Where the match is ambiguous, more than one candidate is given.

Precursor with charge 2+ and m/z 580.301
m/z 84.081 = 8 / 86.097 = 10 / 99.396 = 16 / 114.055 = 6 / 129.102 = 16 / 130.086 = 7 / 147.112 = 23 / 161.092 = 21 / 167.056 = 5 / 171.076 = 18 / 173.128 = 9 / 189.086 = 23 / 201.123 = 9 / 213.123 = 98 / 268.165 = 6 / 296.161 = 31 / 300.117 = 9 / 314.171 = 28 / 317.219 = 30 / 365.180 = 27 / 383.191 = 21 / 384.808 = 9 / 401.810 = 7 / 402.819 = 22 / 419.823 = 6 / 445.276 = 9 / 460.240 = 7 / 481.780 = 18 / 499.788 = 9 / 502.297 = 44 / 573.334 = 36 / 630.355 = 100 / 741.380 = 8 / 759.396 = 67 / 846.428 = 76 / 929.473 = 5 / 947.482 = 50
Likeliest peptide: [+42.0106]-AVTSEGAGGAGLK
Confidence: 99%
Runners-up: none close
PTMs: acetylation on the N-terminus
Intensity explained: 84%
Cleavages seen: 10 of 12
Precursor neutral mass: 1158.587 Da
Stretches of unproven order: G9-A10, G11-L12
Annotated peaks: 84.081 immonium K-NH3, 86.097 immonium L/I, 114.055 b1, 129.102 y1-H2O, 130.086 y1-NH3, 147.112 y1, 161.092 internal-TS-CO, 171.076 internal-TS-H2O, 173.128 internal-VT-CO, 189.086 internal-TS, 201.123 internal-VT, 213.123 b2, 296.161 b3-H2O, 314.171 b3, 317.219 y3, 383.191 b4-H2O, 445.276 y5, 502.297 y6, 573.334 y7, 630.355 y8, 741.380 y9-H2O, 759.396 y9, 846.428 y10, 929.473 y11-H2O, 947.482 y11

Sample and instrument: The material is from Xenopus laevis. The protease used was trypsin. The spectra were recorded on Q Exactive Plus.